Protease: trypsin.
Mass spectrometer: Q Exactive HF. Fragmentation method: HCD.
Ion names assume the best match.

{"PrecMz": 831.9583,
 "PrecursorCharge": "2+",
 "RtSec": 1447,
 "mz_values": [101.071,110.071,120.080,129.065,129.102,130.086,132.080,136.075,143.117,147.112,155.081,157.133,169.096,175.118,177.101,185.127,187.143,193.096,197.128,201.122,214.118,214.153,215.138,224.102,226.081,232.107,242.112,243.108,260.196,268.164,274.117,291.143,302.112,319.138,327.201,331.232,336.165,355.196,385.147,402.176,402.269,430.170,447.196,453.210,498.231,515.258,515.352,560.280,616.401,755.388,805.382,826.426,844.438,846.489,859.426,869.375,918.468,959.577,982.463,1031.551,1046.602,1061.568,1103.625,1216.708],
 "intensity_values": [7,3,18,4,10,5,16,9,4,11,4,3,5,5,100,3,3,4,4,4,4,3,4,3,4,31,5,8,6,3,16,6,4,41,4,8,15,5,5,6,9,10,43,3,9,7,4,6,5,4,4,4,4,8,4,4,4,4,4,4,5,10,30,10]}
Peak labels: 147.112 -> y1, 260.196 -> y2, 331.232 -> y3, 402.269 -> y4, 515.352 -> y5, 616.401 -> y6, 846.489 -> y8, 959.577 -> y9, 1046.602 -> y10, 1103.625 -> y11, 1216.708 -> y12, 319.138 -> b2, 447.196 -> b3, 560.280 -> b4, 918.468 -> b8, 129.102 -> y1-H2O, 130.086 -> y1-NH3, 302.112 -> b2-NH3, 430.170 -> b3-NH3, 177.101 -> a1, 291.143 -> a2, 157.133 -> int LA-CO, 185.127 -> int LA, 187.143 -> int LT-CO, 197.128 -> int LT-H2O, 201.122 -> int SL, 215.138 -> int LT, 243.108 -> int NQ, 101.071 -> immonium Q, 120.080 -> immonium F
Best candidate: [+57.0215]-FNQIGSLTETLAAIK
Conf.: 0.70
Close rivals: anything else (0.30)
Measured neutral mass: 1661.902 Da